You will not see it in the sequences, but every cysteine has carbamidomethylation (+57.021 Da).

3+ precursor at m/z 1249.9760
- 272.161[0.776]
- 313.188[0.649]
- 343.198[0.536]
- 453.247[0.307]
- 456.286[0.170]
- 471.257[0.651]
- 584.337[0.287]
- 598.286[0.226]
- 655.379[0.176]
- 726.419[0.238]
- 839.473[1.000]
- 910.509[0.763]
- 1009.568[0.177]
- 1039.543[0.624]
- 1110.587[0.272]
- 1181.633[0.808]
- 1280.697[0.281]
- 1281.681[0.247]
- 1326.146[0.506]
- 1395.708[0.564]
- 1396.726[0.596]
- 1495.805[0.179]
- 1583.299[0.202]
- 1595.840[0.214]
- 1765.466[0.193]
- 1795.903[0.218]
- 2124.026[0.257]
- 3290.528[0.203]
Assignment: no peptide assigned

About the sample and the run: Material from Microbacterium sp. was analysed. Recorded for this sample: strain: Viu2A. Cleavage enzyme: trypsin. MS used: Q Exactive HF.